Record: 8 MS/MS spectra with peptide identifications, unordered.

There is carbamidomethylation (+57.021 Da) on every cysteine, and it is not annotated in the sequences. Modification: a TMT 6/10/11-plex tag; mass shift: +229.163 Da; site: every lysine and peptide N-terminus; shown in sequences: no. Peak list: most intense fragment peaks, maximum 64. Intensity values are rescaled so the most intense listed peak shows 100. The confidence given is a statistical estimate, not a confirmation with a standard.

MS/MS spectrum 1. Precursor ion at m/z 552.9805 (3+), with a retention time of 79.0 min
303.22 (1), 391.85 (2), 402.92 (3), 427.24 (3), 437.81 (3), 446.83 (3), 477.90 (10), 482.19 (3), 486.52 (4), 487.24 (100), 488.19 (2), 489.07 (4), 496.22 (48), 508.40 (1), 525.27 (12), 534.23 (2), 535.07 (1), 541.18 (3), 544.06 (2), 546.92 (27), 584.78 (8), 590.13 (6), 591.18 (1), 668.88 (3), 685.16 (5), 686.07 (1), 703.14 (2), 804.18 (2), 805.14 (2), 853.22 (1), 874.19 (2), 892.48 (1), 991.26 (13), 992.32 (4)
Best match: LNIDPATITWQR
Estimated confidence: high
Elemental formula: C72[13C]4H122N19[15N]O21
Monoisotopic mass: 1655.9198 Da
From protein: Monofunctional C1-tetrahydrofolate synthase, mitochondrial (Mthfd1l, Q3V3R1)
Location: 563-574
Organism: Mus musculus
Fragment ions:
b6 2+: 427.24
b7 2+ or y8-H2O 2+: 477.90
y8 2+: 487.24
y3: 489.07
b8-H2O 2+: 525.27
y9 2+: 544.06
p-H2O 3+: 546.92
b9 2+: 584.78
y4: 590.13
y4 M+1: 591.18
b10-H2O 2+: 668.88
y5: 703.14
y6: 804.18

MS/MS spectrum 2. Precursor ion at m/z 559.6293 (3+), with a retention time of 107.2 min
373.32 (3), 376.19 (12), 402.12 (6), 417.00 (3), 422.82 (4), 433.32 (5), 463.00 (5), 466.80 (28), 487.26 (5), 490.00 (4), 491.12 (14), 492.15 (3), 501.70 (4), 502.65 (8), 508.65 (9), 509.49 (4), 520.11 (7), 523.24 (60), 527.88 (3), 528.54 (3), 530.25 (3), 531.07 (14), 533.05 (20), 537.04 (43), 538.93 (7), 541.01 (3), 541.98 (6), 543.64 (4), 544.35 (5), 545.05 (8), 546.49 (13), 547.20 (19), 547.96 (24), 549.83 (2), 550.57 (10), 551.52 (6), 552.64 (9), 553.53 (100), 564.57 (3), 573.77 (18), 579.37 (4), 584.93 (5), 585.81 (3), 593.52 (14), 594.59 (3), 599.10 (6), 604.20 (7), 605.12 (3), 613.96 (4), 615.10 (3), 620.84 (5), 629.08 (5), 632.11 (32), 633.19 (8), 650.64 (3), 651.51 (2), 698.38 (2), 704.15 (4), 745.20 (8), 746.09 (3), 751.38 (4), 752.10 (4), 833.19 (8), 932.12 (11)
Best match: MDEVEVLTENLR
Estimated confidence: high
Elemental formula: C68[13C]4H122N17[15N]O25S
Monoisotopic mass: 1675.8654 Da
From protein: Rabenosyn-5 (Rbsn, Q80Y56)
Location: 758-769
Organism: Mus musculus
Fragment ions:
y3: 402.12
b6 2+: 466.80
b7 2+: 523.24
y4: 531.07
y9 2+: 537.04
p-H2O 3+: 553.53
b8 2+: 573.77
y5: 632.11
y5 M+1: 633.19
b4: 704.15
y6: 745.20
y6 M+1: 746.09
b5: 833.19

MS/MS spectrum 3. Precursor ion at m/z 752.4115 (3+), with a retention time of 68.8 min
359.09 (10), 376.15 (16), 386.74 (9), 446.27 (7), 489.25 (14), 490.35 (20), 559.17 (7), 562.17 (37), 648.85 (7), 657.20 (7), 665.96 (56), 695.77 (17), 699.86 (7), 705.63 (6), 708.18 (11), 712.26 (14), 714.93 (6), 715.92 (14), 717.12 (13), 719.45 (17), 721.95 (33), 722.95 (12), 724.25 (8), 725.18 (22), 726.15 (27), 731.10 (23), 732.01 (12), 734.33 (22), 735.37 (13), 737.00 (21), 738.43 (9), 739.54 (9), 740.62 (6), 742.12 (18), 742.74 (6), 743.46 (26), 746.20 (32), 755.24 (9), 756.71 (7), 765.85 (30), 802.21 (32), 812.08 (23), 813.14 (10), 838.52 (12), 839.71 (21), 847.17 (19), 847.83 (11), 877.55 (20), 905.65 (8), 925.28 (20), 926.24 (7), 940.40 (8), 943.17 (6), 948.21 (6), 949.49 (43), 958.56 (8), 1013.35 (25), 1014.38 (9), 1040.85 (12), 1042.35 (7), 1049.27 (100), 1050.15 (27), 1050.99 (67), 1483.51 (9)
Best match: ESLGRPQGFEISYWK
Estimated confidence: high
Elemental formula: C99[13C]8H161N23[15N]2O28
Monoisotopic mass: 2254.2152 Da
From protein: Contactin-5 (Cntn5, P68500)
Location: 900-914
Organism: Mus musculus
Fragment ions:
b1 or y1-NH3: 359.09
y1: 376.15
b5 2+: 386.74
b2: 446.27
b7-H2O 2+: 490.35
b3: 559.17
y2: 562.17
b10 2+: 665.96
y3-NH3: 708.18
b11 2+: 721.95
y3: 725.18
y10 2+: 742.12
p-H2O 3+: 746.20
b5-NH3: 755.24
b12-H2O 2+: 756.71
b12 2+: 765.85
y4: 812.08
y4 M+1: 813.14
b13-H2O 2+: 838.52
y12-H2O 2+: 839.71
b13 2+: 847.17
y13 2+: 905.65
y5: 925.28
y5 M+1: 926.24
y14 2+: 949.49
y10: 1483.51

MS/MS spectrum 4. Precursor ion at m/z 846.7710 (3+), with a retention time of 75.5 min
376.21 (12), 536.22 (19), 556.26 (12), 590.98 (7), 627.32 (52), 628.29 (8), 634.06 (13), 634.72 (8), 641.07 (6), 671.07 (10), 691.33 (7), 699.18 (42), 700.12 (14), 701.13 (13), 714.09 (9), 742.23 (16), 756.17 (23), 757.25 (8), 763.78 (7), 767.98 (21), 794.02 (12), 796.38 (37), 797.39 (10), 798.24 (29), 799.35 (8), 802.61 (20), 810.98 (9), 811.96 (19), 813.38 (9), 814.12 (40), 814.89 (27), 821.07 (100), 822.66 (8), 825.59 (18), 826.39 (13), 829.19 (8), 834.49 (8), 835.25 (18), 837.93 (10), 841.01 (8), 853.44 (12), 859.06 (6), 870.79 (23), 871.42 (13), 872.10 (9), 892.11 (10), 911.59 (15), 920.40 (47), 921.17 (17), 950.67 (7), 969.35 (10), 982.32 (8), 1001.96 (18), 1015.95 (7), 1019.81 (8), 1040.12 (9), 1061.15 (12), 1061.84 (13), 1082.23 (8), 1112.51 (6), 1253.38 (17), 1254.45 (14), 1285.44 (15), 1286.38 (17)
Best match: AVGIADPEESSPNMIVYCK
Estimated confidence: high
Elemental formula: C105[13C]8H182N24[15N]2O35S2
Monoisotopic mass: 2537.2911 Da
From protein: Regulator of G-protein signaling 6 (Rgs6, Q9Z2H2)
Location: 10-28
Organism: Mus musculus
Fragment ions:
y1: 376.21
y2: 536.22
b9 2+: 556.26
y8 2+: 627.32
b5: 641.07
y9 2+: 671.07
y3: 699.18
y3 M+1: 700.12
y10 2+: 714.09
b6: 756.17
b6 M+1: 757.25
y4: 798.24
y4 M+1: 799.35
b14 2+: 814.12
b7: 853.44
b15 2+: 870.79
y13 2+: 892.11
b16 2+: 920.40
b8: 982.32
b17 2+: 1001.96
b18 2+: 1082.23
y8: 1253.38
y8 M+1: 1254.45
b11: 1285.44

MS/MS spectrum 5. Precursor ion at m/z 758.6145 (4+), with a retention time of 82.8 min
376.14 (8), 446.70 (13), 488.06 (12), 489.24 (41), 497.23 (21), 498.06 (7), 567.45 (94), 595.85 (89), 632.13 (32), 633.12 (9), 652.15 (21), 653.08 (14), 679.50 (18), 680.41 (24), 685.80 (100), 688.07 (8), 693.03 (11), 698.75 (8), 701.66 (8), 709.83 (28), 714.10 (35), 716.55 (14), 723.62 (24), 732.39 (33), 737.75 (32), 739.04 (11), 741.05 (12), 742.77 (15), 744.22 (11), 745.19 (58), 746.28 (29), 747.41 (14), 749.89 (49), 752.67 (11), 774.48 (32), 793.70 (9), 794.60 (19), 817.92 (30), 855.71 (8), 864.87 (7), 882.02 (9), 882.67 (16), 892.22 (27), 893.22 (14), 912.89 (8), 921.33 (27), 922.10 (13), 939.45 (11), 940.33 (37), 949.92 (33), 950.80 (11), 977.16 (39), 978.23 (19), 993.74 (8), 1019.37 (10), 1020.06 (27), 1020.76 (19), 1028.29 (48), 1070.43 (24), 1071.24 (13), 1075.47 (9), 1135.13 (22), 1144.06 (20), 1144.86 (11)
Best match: MSAIIFTCDESEDIGRPQVFSEDR
Estimated confidence: high
Elemental formula: C126[13C]4H204N33[15N]O45S2
Monoisotopic mass: 3030.4266 Da
From protein: Cation-independent mannose-6-phosphate receptor (Igf2r, Q07113)
Location: 1943-1966
Organism: Mus musculus
Fragment ions:
y8 2+: 489.24
y10 2+: 595.85
b4: 632.13
b4 M+1: 633.12
y11 2+: 652.15
y17 3+: 680.41
y12 2+: 709.83
y18 3+: 714.10
b5: 745.19
b5 M+1: 746.28
y13 2+: 774.48
y14 2+: 817.92
b13 2+: 864.87
y15 2+: 882.67
b6: 892.22
b6 M+1: 893.22
b14 2+: 921.33
y16 2+: 940.33
b15 2+: 949.92
y8: 977.16
y8 M+1: 978.23
y17 2+: 1020.06
b16 2+: 1028.29
y18 2+: 1070.43
y19 2+: 1144.06

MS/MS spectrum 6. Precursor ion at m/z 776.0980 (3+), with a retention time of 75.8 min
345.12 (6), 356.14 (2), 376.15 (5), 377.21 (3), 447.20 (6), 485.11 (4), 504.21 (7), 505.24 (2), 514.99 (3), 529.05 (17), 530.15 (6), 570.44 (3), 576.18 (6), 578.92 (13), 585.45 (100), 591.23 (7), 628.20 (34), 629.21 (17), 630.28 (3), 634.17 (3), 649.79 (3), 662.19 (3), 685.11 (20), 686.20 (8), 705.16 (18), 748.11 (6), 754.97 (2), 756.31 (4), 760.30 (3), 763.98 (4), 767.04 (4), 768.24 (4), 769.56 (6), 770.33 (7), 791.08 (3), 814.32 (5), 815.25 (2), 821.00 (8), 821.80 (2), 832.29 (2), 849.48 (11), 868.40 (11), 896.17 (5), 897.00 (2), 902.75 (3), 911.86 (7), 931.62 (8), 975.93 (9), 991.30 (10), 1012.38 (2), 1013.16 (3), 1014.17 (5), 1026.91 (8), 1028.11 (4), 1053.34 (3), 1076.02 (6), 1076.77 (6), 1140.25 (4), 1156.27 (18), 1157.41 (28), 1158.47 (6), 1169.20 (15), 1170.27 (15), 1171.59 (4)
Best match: TLASPAPWSPANLEASGAK
Estimated confidence: high
Elemental formula: C99[13C]8H170N24[15N]2O31
Monoisotopic mass: 2325.2734 Da
From protein: Protein FAM193B (Fam193b, Q3U2K0)
Location: 718-736
Organism: Mus musculus
Fragment ions:
y1: 376.15
y2: 447.20
y3: 504.21
y3 M+1: 505.24
y4: 591.23
y11-H2O 2+: 628.20
y5: 662.19
y14 2+: 814.32
b7-H2O: 849.48
b15 2+: 868.40
b18 2+: 975.93

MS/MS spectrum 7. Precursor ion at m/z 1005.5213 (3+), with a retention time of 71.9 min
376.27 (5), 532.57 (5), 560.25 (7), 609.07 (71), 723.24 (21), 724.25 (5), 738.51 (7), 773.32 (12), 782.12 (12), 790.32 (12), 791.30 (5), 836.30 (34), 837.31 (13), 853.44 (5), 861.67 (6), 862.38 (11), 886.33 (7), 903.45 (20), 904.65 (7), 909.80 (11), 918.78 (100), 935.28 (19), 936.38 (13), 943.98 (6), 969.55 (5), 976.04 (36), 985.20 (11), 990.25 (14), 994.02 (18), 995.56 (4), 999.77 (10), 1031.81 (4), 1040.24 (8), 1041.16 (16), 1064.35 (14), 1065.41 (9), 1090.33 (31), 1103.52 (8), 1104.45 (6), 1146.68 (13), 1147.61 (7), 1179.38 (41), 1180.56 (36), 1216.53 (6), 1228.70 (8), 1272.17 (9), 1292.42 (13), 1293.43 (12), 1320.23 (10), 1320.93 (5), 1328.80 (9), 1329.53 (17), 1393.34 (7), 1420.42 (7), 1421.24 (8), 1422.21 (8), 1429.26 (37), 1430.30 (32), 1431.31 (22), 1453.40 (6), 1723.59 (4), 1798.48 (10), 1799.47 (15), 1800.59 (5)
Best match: ENSYIVEDICSGSDLTVINSGRK
Estimated confidence: high
Elemental formula: C122[13C]8H214N32[15N]2O45S
Monoisotopic mass: 3013.5432 Da
From protein: Phospholipid phosphatase-related protein type 4 (Plppr4, Q7TME0)
Location: 225-247
Organism: Mus musculus
Fragment ions:
y1: 376.27
b3: 560.25
y9 2+: 609.07
b4: 723.24
b4 M+1: 724.25
y12 2+: 738.51
y5-NH3 or y13-NH3 2+: 773.32
y13 2+: 782.12
y5: 790.32
y5 M+1: 791.30
b5: 836.30
b5 M+1: 837.31
y14 2+: 862.38
y6: 903.45
y6 M+1: 904.65
y15-NH3 2+ or y15-H2O 2+: 909.80
y15 2+: 918.78
b6: 935.28
b6 M+1: 936.38
y16 2+: 976.04
p-H2O 3+: 999.77
y17 2+: 1040.24
b7: 1064.35
b7 M+1: 1065.41
y18 2+: 1090.33
y8: 1103.52
y8 M+1: 1104.45
y19 2+: 1146.68
b8: 1179.38
b8 M+1: 1180.56
y9: 1216.53
b9: 1292.42
b9 M+1: 1293.43
y22 2+: 1328.80
b14: 1798.48

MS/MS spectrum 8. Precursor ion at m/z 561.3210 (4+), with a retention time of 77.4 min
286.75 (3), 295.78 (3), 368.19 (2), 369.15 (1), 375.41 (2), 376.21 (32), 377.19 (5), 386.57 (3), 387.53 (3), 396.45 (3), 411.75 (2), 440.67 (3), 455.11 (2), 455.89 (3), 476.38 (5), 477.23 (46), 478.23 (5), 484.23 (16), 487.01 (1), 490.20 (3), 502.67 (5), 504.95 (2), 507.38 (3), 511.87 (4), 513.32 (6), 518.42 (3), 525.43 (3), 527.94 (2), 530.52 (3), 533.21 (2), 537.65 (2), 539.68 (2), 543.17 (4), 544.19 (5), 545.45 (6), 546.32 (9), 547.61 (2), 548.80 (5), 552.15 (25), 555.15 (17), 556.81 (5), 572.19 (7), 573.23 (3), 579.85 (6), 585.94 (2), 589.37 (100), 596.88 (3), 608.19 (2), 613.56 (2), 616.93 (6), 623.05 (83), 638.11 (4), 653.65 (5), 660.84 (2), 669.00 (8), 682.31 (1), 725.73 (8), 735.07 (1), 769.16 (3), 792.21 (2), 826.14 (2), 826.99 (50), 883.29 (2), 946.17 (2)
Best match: NGGLGHMNITLLSDITK
Estimated confidence: fairly high
Elemental formula: C92[13C]8H170N24[15N]2O29S
Monoisotopic mass: 2241.2557 Da
Fragment ions:
y1: 376.21
y1 M+1: 377.19
y2: 477.23
y2 M+1: 478.23
y13-H2O 3+ or y8-NH3 2+: 552.15
y9 2+: 616.93
b14 2+: 826.99

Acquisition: The sample analysed here came from Mus musculus. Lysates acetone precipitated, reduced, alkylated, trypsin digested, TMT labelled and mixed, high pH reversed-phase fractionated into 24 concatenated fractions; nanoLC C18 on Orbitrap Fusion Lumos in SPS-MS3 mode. The proteins were cleaved with trypsin. Fragmentation used: CID. The fragment scans are low resolution (about ±0.5 m/z).